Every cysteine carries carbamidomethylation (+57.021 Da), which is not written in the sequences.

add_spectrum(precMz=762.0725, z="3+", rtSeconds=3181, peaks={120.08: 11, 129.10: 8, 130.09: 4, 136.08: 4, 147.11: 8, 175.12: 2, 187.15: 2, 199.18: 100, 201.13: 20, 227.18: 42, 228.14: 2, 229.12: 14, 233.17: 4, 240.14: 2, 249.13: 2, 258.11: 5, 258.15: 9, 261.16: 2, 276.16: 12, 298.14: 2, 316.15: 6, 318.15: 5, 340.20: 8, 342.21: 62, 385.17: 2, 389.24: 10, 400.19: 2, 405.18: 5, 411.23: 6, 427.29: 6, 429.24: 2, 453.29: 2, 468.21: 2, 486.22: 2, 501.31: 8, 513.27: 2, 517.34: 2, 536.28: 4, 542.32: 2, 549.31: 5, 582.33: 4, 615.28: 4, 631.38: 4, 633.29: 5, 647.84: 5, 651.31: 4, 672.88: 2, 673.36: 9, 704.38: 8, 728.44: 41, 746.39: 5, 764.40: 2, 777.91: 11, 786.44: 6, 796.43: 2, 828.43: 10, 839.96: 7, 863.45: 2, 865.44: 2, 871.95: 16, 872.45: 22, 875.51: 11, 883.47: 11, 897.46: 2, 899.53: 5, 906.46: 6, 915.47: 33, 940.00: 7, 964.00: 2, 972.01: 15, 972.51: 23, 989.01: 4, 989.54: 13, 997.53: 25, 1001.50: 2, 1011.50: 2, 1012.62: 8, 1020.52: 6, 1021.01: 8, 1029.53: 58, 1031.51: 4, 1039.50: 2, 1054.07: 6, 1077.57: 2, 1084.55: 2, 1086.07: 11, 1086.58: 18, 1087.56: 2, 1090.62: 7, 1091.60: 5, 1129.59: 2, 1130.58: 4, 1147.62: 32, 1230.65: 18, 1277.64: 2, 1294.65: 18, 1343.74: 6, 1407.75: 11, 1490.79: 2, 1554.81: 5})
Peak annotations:
  147.11 y1
  276.16 y2
  389.24 y3
  517.34 y4
  631.38 y5
  728.44 y6
  875.51 y7
  989.54 y8
  1147.62 y10
  1294.65 y11
  647.84 y11²⁺
  1407.75 y12
  704.38 y12²⁺
  1554.81 y13
  777.91 y13²⁺
  828.43 y14²⁺
  871.95 y15²⁺
  915.47 y16²⁺
  972.01 y17²⁺
  1029.53 y18²⁺
  1086.07 y19²⁺
  227.18 b2
  342.21 b3
  542.32 b5
  129.10 y1-H2O
  130.09 y1-NH3
  258.15 y2-H2O
  1230.65 y11-CH4SO
  1343.74 y12-CH4SO
  883.47 y16-CH4SO²⁺
  906.46 y16-H2O²⁺
  997.53 y18-CH4SO²⁺
  1020.52 y18-H2O²⁺
  1021.01 y18-NH3²⁺
  1054.07 y19-CH4SO²⁺
  199.18 a2
  201.13 internal-LS
  229.12 internal-LD
  233.17 internal-FL-CO
  249.13 internal-TF
  261.16 internal-FL
  298.14 internal-DLS-H2O
  316.15 internal-DLS
  340.20 internal-PNK
  429.24 internal-LDLS
  453.29 internal-PNKI
  582.33 internal-PNKIE
  120.08 immonium F
  872.45 y15²⁺ M+1
  972.51 y17²⁺ M+1
  1086.58 y19²⁺ M+1
Shortlist:
1. ILDLSSTFLM[Oxidation]GTNFPNKIEK, almost certain, 99%
Mods: oxidation on M10
Error: +5.9 ppm
Share of listed intensity explained: 81%
Cleavages seen: 18 of 19
Protein: Mitochondrial intermediate peptidase (MIPEP, Q99797)
Position in protein: 212-231
Species: Homo sapiens
Observed mass: 2283.196 Da

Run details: The sample material stems from Homo sapiens. Digested with trypsin. The fragments were produced by HCD.